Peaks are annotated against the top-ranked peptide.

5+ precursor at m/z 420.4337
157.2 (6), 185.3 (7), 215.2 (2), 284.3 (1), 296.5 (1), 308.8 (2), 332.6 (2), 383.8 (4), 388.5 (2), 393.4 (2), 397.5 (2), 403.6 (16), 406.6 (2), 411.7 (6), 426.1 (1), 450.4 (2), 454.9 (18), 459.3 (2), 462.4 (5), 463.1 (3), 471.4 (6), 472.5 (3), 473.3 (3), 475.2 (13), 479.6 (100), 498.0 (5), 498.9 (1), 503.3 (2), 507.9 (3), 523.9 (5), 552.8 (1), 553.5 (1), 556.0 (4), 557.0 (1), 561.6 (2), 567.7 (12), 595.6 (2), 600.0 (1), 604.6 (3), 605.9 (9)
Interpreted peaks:
462.4	y(8)++
567.7	y(16)+++
605.9	y(17)+++ +D
185.3	b(2) +AL
Best match: ALVDMGHPLAVASAVRPHTR
Est. probability: 99%
Mods: none; Molecular formula: C91H152N30O25S; Calculated monoisotopic mass: 2097.1266 Da; Mass error: +2.6 ppm; Intensity explained: 13%; Bond coverage: 4 of 19; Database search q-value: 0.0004; Source protein: Allantoate amidohydrolase (H641_04856, U1GFG6); Position in protein: 78-97; Observed mass: 2097.132 Da; Stretches of unproven order: A1-L2, M5-A12, S13-R20

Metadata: organism=Cutibacterium granulosum DSM 20700. Proteolysis: trypsin. The measurements used Orbitrap Fusion Lumos as the mass spectrometer and CID for fragmentation. Fragment masses are of low resolution, good to about 0.5 m/z.